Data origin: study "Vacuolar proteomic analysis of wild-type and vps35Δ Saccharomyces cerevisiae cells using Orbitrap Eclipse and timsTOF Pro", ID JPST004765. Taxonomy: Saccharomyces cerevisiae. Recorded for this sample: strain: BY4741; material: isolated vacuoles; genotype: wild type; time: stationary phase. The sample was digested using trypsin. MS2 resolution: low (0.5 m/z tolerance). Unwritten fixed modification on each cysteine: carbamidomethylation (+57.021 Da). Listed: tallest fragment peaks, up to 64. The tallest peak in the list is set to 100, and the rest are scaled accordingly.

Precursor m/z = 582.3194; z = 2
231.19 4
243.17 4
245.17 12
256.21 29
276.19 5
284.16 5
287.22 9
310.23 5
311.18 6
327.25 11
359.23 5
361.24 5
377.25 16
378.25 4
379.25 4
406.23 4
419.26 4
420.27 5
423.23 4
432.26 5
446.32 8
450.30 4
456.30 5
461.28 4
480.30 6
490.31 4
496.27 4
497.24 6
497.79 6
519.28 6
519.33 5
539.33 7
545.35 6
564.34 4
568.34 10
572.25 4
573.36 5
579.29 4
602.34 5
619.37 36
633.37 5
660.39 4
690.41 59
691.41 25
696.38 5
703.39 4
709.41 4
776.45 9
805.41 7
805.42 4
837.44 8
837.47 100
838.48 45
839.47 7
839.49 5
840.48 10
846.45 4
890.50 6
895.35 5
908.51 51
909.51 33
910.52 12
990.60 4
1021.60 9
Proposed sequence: AALAFAEITEK
Confidence in the match: 99%
Mods: none
Chemical formula: C53H86N12O17
Calculated monoisotopic mass: 1162.6234 Da
Precursor mass error: +0.7 ppm
Matched intensity: 65%
Backbone bonds with an ion: 8 of 10
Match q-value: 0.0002
Source protein: Vacuolar protein 8 (VAC8, P39968)
Protein's organism: Saccharomyces cerevisiae
Peptide ends: one end was not made by the enzyme
Explained peaks: 276.19 (y2), 377.25 (y3), 490.31 (y4), 619.37 (y5), 690.41 (y6), 837.47 (y7), 419.26 (y7²⁺), 908.51 (y8), 1021.60 (y9), 256.21 (b3), 327.25 (b4), 545.35 (b6), 359.23 (y3-H2O), 602.34 (y5-NH3), 890.50 (y8-H2O), 456.30 (b5-H2O), 573.36 (parent-H2O²⁺), 378.25 (y3 13C), 691.41 (y6 13C), 838.48 (y7 13C), 909.51 (y8 13C)